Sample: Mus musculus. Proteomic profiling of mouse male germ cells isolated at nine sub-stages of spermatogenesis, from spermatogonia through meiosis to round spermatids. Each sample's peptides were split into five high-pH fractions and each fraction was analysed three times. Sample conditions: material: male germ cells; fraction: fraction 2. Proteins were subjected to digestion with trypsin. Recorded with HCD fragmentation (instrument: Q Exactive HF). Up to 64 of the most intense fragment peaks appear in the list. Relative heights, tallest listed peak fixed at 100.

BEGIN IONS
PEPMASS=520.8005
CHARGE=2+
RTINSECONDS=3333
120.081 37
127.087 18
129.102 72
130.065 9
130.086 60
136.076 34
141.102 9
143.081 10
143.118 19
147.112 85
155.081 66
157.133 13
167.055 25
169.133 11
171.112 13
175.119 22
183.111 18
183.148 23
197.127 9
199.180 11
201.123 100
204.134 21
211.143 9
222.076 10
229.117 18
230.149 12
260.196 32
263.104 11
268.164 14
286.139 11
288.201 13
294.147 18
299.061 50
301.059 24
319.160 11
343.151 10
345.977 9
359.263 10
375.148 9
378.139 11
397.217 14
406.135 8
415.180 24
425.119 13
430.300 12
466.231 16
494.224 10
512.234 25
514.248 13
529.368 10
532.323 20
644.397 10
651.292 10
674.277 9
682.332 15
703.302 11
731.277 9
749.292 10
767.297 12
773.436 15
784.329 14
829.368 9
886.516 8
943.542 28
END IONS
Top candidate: PGIEDVAVLK
Posterior probability: 0.99
Other contenders: -
Chemical formula: C47H81N11O15
Monoisotopic mass: 1039.5914 Da
Matched intensity: 41%
Bonds covered: 9 of 9
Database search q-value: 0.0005
Protein: Early endosome antigen 1 (Eea1, Q8BL66)
Residues: 218-227
Species: Mus musculus
Neutral mass: 1039.586 Da
Stretches of unproven order: none
Fragment assignments: 127.087 (a2), 129.102 (y1-H2O), 130.086 (y1-NH3), 147.112 (y1), 155.081 (b2), 260.196 (y2), 268.164 (b3), 286.139 (internal DVA), 359.263 (y3), 415.180 (internal GIED), 430.300 (y4), 494.224 (b5-H2O), 512.234 (b5), 529.368 (y5), 644.397 (y6), 682.332 (b7), 773.436 (y7), 886.516 (y8), 943.542 (y9)